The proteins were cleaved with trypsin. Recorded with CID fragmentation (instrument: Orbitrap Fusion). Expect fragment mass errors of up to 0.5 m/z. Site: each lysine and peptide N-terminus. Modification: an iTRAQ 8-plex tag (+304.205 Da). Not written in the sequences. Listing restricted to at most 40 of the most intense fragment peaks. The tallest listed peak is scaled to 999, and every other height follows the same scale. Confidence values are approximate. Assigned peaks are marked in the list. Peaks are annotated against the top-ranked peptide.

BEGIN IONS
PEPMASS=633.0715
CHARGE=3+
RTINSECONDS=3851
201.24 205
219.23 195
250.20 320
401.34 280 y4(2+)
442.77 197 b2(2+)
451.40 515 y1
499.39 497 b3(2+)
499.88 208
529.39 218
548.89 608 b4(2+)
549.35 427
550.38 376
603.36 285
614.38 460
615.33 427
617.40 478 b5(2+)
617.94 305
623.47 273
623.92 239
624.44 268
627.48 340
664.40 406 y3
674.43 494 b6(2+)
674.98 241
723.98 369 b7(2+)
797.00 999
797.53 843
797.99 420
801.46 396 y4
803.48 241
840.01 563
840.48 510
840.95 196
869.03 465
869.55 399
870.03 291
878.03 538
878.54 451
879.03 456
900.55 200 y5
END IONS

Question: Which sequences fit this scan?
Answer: KFLVHNVK (secure)

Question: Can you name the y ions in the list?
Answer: y1, y3, y4 and y5.

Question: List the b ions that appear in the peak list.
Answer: b2, b3, b4, b5, b6 and b7.

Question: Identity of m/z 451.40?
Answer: Identity of m/z 451.40: y1 - the last residue (K), charge 1+.